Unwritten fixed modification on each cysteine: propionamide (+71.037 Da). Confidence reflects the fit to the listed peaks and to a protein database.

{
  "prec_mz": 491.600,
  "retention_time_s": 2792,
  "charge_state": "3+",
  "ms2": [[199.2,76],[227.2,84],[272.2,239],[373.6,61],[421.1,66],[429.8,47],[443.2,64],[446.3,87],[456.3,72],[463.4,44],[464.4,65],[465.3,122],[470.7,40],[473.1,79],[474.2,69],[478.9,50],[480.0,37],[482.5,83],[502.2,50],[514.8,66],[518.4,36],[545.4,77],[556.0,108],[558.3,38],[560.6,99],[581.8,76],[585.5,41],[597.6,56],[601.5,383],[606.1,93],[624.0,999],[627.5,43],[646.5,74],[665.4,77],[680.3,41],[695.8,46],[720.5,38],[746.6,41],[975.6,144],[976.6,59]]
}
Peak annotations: {"a2": 199.2, "b2": 227.2, "y2": 272.2, "b10^2": 601.5, "y10^2": 624.0, "y11^2": 680.3, "b6": 746.6}
Plausible peptides: {"LIFKPFPQDDPR": 0.90}
Monoisotopic mass: 1471.7823 Da
Share of listed intensity explained: 46%
Bond coverage: 4 of 11
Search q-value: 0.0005
Order not shown by the fragments: F3-F6, P7-D10, P11-R12

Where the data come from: Sample details: run type: fraction series; organism: Methanosaeta and Candidatus Velamenicoccus archaeovorus (enrichment culture); material: cells; medium: methanogenic medium with limonene as carbon source; fraction: gel slice 10. The sample was digested using trypsin. Peptides were fragmented with CID and the spectra were recorded on LTQ Orbitrap Velos. Fragment masses are of low resolution, good to about 0.5 m/z.